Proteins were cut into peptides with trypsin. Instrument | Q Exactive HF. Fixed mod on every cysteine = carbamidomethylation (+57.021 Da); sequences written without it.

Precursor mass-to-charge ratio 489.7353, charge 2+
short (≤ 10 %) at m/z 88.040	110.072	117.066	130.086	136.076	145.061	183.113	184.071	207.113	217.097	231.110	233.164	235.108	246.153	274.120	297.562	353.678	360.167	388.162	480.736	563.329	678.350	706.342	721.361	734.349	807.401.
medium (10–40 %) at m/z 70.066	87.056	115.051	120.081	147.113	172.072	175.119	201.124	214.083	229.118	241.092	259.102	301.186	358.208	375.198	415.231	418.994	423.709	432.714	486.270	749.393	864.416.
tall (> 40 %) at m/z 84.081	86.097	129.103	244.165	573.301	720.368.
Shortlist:
  GGGSFSAGGPGK (confidence 99%)
PTMs: none
Explained intensity: 62%
Cleavages seen: 9 of 11
Observed mass: 977.456 Da
Specificity: one end was not made by the enzyme
Annotation:
imm P 70.066
imm K-NH3 84.081
a2+ 87.056
b2+ 115.051
internal-GS-CO 117.066
imm F 120.081
y1-H2O+ 129.103
y1-NH3+ 130.086
internal-GS 145.061
y1+ 147.113
b3+ 172.072
internal-SF-CO 207.113
internal-SF-H2O 217.097
a4+ 231.110
internal-SF 235.108
b4-H2O+ 241.092
b4+ 259.102
y3+ 301.186
y4+ 358.208
b5-H2O+ 388.162
y5+ 415.231
y10-H2O++ 423.709
y10++ 432.714
precursor-H2O++ 480.736
y6+ 486.270
y7+ 573.301
y8+ 720.368
y9+ 807.401
y10+ 864.416